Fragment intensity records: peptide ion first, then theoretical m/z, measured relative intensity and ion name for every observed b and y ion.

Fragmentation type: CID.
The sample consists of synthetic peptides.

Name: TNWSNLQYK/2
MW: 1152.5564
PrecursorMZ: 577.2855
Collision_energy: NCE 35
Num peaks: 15
216.098 24 b2
310.176 15 y2
402.177 16 b3
438.235 14 y3
469.740 15 y7 2+
489.209 4 b4
526.762 9 y8 2+
551.319 15 y4
603.252 2 b5
665.362 17 y5
716.336 5 b6
752.394 55 y6
844.395 6 b7
938.473 100 y7
1007.458 4 b8

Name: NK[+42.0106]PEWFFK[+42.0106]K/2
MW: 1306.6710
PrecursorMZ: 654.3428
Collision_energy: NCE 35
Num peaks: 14
285.156 31 b2
317.218 2 y2
464.287 15 y3
511.251 2 b4
512.269 2 y7 2+
597.321 5 y8 2+
611.355 7 y4
697.330 2 b5
797.434 6 y5
844.399 1 b6
926.477 1 y6
991.467 1 b7
1023.530 100 y7
1161.573 5 b8

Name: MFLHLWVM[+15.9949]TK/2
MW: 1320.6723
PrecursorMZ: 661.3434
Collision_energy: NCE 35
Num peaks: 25
248.160 12 y2
279.116 18 b2
340.675 2 y5 2+
392.200 16 b3
395.196 34 y3
397.217 3 y6 2+
414.715 9 b6 2+
464.249 11 b7 2+
465.747 56 y7 2+
494.264 33 y4
522.289 61 y8 2+
529.259 38 b4
537.767 37 b8 2+
588.291 12 b9 2+
595.823 28 y9 2+
642.343 100 b5
680.344 60 y5
793.428 75 y6
828.423 29 b6
927.491 54 b7
930.487 62 y7
1043.571 16 y8
1074.526 20 b8
1175.574 18 b9
1190.639 2 y9

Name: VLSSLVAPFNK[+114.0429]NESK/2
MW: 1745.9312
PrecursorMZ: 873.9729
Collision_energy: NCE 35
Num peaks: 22
300.192 2 b3
387.224 3 b4
477.230 2 y4
500.308 7 b5
539.270 9 y8 2+
574.788 2 y9 2+
599.376 7 b6
624.323 2 y10 2+
670.413 9 b7
680.865 2 y11 2+
719.368 3 y5
724.381 4 y12 2+
767.897 10 y13 2+
824.439 1 y14 2+
833.411 5 y6
980.480 2 y7
1077.532 100 y8
1148.569 68 y9
1247.638 27 y10
1270.715 2 b11
1360.722 2 y11
1513.801 2 b13

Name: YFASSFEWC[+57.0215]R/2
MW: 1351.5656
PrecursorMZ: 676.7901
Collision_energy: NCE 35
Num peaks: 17
311.139 43 b2
335.150 11 y2
382.176 19 b3
469.208 7 b4
521.229 36 y3
556.240 5 b5
595.258 6 y9 2+
650.271 31 y4
703.309 4 b6
797.340 45 y5
832.351 7 b7
884.372 41 y6
971.404 57 y7
1018.430 4 b8
1042.441 100 y8
1178.461 3 b9
1189.510 3 y9

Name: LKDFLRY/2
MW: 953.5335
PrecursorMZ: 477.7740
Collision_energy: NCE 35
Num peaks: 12
242.186 15 b2
338.182 4 y2
357.213 8 b3
387.237 11 b6 2+
421.232 31 y6 2+
451.266 6 y3
504.282 1 b4
598.335 17 y4
617.366 1 b5
713.362 100 y5
773.467 1 b6
841.457 2 y6

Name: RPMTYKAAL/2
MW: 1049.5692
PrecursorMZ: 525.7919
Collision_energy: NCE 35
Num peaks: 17
203.139 7 y2
254.161 4 b2
274.176 3 y3
385.202 6 b3
389.207 5 b6 2+
402.271 5 y4
424.726 61 b7 2+
447.741 1 y8 2+
460.245 100 b8 2+
486.249 7 b4
565.334 1 y5
649.313 29 b5
666.382 38 y6
777.408 44 b6
848.445 18 b7
894.475 5 y8
919.482 1 b8

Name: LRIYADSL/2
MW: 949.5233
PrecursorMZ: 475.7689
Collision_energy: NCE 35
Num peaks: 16
219.134 25 y2
270.192 15 b2
273.674 1 b4 2+
334.161 10 y3
366.706 3 b6 2+
383.277 7 b3
405.198 9 y4
410.222 100 b7 2+
419.227 3 y7 2+
546.340 26 b4
568.261 4 y5
617.377 30 b5
681.345 14 y6
732.404 47 b6
819.436 70 b7
837.446 2 y7

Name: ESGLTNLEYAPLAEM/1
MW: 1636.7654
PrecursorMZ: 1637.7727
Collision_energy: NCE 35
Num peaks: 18
560.275 26 y5
631.312 17 y6
715.362 5 b7
794.375 10 y7
844.405 5 b8
923.418 10 y8
1007.468 19 b9
1036.502 4 y9
1078.505 100 b10
1150.545 4 y10
1175.558 4 b11
1251.593 5 y11
1288.642 17 b12
1359.679 34 b13
1364.677 2 y12
1421.698 6 y13
1488.722 44 b14
1508.730 1 y14